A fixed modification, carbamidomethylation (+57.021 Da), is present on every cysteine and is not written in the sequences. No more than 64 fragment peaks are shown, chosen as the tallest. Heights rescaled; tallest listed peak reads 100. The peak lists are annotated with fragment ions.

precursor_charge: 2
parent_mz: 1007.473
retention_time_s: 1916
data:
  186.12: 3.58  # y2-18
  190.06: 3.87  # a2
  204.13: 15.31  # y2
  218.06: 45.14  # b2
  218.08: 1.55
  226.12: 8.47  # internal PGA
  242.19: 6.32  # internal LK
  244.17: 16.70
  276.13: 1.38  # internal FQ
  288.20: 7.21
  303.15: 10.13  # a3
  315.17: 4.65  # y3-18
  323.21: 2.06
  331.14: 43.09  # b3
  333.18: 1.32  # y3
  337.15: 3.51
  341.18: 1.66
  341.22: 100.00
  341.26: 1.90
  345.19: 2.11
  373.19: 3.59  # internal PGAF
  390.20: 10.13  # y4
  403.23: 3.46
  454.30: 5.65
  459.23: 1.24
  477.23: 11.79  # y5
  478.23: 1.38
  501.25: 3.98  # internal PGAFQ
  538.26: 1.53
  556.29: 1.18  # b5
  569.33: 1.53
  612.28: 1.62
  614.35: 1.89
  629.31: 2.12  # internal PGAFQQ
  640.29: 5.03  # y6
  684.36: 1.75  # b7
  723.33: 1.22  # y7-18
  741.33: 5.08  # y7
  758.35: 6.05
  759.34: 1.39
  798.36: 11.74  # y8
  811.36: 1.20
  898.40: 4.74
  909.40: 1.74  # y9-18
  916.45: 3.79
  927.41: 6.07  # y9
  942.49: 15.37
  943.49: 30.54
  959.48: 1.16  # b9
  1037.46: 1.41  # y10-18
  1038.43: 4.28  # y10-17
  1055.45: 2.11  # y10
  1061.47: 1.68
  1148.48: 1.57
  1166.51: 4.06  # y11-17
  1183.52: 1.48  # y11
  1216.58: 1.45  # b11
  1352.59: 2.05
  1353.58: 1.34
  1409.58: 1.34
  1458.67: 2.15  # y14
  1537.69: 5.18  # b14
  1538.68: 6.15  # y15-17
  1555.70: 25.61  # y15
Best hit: CGLKPGAFQQEGTYSGEGK
Estimated probability: 0.99
Modifications: only the fixed ones
Chemical formula: C86H132N24O30S
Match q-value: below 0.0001
Precursor neutral mass: 2012.931 Da
Residues whose order the peaks leave open: C1-G2, G6-A7, G18-K19

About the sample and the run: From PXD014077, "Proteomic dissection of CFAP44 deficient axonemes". The sample was taken from Leishmania mexicana MHOM/GT/2001/U1103. Sample details: strain: MHOM/GT/2001/U1103 Cas9 T7; material: flagellar skeletons (axonemes) of promastigotes; genotype: parental (Cas9 T7); extract: detergent- and salt-insoluble flagellar skeleton fraction. Peptides were generated by digestion with trypsin. Spectra were acquired by HCD fragmentation; the instrument was Q Exactive.